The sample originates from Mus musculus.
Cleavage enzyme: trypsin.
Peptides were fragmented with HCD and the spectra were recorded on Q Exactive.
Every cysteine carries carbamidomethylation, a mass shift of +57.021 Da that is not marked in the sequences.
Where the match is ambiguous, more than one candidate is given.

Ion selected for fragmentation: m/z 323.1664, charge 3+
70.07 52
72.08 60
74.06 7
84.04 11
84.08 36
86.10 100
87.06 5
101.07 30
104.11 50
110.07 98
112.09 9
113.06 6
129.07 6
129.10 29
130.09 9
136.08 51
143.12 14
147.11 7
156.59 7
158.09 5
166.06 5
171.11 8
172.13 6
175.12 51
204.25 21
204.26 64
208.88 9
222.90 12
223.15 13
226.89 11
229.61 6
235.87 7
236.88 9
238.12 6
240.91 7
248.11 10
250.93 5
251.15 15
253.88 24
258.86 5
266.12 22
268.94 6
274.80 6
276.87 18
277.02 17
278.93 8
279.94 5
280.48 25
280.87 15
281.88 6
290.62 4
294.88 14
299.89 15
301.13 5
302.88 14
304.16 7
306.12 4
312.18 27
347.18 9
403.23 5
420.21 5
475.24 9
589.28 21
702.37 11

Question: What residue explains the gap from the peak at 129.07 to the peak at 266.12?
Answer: Between the peaks lies a gap of 137.05, matching histidine (H), for which the residue mass is 137.06.

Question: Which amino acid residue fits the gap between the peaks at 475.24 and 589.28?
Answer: Gap 114.04: asparagine (N), residue mass 114.04.

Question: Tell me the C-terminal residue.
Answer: R, that is, arginine.

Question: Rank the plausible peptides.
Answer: GAHLNYHR
ID confidence: very high

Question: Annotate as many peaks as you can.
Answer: 175.12 y1 +R, 312.18 y2 +H, 156.59 y2²⁺, 475.24 y3 +Y, 238.12 y3²⁺, 589.28 y4 +N, 702.37 y5 +L, 420.21 y6²⁺ +H, 280.48 y6³⁺, 304.16 y7³⁺ +A, 129.07 b2 +GA, 266.12 b3 +H, 158.09 y1-NH3, 229.61 y3-NH3²⁺, 248.11 b3-H2O, 101.07 a2, 86.10 imm(L/I), 87.06 imm(N), 110.07 imm(H), 112.09 imm(R-NH3), 136.08 imm(Y)